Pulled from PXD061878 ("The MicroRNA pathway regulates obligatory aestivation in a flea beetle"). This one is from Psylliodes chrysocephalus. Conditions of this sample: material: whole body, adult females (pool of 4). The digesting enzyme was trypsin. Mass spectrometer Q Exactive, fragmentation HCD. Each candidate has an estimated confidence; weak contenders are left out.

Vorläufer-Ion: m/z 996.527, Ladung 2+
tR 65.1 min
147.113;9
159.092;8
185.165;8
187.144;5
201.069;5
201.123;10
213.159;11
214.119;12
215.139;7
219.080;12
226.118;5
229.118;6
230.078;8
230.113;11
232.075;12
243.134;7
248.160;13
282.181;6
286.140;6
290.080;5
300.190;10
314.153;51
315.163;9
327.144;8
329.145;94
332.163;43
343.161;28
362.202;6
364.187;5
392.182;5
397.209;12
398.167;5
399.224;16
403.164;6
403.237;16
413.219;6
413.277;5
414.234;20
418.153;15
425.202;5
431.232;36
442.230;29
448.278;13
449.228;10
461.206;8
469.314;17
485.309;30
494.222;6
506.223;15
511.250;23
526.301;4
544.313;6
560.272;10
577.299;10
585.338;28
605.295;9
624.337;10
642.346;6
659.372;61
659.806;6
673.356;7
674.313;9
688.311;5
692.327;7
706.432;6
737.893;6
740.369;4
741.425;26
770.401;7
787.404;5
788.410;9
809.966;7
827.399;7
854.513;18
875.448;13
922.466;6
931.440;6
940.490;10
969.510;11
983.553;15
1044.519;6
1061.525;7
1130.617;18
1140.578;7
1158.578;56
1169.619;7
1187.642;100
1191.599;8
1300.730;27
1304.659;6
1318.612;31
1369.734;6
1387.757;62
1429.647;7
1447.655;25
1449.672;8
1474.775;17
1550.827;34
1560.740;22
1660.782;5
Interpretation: VNDLYSIGFEIGVHSITK (very strong)
Modifications: none
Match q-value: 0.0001
Protein match: NodB homology domain-containing protein (PSYICH_LOCUS74, A0A9P0CCV0)
Protein positions: 103-120
Peak assignments: y1 at 147.113 | y2 at 248.160 | y4 at 448.278 | y5 at 585.338 | y7 at 741.425 | y8 at 854.513 | y9 at 983.553 | y10 at 1130.617 | y11 at 1187.642 | y12 at 1300.730 | y13 at 1387.757 | y14 at 1550.827 | b2 at 214.119 | b3 at 329.145 | b4 at 442.230 | b5 at 605.295 | b6 at 692.327 | y13-H2O at 1369.734 | b4-NH3 at 425.202 | b6-H2O at 674.313 | b7-H2O at 787.404 | a4 at 414.234 | a5 at 577.299 | int. NDL at 343.161 | int. LYS at 364.187 | int. DLY at 392.182 | int. EIGV at 399.224 | int. NDLY at 506.223